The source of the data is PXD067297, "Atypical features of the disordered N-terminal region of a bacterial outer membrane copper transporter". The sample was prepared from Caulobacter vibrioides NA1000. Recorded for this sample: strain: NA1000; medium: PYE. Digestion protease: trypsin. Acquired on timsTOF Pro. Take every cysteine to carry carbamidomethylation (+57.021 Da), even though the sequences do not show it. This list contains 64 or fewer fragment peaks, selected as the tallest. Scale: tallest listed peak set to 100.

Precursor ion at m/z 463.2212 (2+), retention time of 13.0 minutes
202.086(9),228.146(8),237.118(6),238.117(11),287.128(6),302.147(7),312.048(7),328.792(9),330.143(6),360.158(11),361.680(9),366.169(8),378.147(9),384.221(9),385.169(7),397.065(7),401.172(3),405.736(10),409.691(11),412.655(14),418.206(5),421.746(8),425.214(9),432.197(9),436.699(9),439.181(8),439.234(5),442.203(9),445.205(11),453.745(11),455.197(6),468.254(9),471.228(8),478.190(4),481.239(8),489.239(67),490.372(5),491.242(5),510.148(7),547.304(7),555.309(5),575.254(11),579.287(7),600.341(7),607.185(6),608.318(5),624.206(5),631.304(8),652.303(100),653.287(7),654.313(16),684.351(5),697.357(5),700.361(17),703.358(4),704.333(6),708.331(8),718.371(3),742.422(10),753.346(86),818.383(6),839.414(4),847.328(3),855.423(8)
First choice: ATTYANER, confident, 98%
Molecular formula: C38H60N12O15; Error: -2.4 ppm; Explained intensity: 39%; Cleavages seen: 4 of 7; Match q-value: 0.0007; Protein match: Acyl-CoA dehydrogenase (CCNA_02413, A0A0H3CC12); Species: Caulobacter vibrioides; Neutral mass: 924.428 Da
Assignments:
internal TTY 366.169
y3-NH3 401.172
y3 418.206
y4-H2O 471.228
internal YANE 478.190
y4 489.239
y5 652.303
y6 753.346